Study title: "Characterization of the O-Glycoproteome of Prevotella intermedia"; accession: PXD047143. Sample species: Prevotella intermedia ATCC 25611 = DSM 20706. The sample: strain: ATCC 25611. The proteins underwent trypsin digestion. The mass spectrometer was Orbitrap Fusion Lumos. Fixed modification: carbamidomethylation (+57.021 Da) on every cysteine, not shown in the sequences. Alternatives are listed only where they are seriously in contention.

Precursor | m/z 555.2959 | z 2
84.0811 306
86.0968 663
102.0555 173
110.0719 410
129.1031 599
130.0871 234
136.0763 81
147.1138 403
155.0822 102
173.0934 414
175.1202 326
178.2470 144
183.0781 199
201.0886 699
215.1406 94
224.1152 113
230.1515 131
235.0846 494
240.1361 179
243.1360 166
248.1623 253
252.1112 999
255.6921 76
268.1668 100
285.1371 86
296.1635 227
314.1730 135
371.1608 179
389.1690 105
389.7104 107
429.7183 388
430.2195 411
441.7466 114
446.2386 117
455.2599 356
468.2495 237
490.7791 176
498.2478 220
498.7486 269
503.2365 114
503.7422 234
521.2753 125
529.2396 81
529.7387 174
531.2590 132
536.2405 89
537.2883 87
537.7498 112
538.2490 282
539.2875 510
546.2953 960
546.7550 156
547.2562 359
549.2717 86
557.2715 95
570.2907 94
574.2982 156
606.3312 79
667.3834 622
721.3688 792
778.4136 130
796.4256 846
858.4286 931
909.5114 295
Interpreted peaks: 147.1138: y1 +K | 248.1623: y2 +T | 468.2495: y4 +GY | 539.2875: y5 +A | 667.3834: y6 +K | 796.4256: y7 +E | 909.5114: y8 +I | 455.2599: y8^2 | 490.7791: y9^2 +A | 201.0886: b2 +EA | 314.1730: b3 +I | 129.1031: y1-H2O | 130.0871: y1-NH3 | 230.1515: y2-H2O | 521.2753: y5-H2O | 778.4136: y7-H2O | 389.7104: y7-H2O^2 | 183.0781: b2-H2O | 296.1635: b3-H2O | 102.0555: a1 | 173.0934: a2 | 546.2953: p-H2O^2 | 215.1406: internal-IE-CO | 243.1360: internal-IE | 84.0811: immonium K-NH3 | 86.0968: immonium L/I | 136.0763: immonium Y
Peptide call: EAIEKAGYTK
Confidence: 99%
Theoretical neutral mass: 1108.5764 Da | Error: +0.7 ppm | Cleavages seen: 8 of 9 | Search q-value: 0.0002 | Measured neutral mass: 1108.577 Da | Order taken from the database: G7-Y8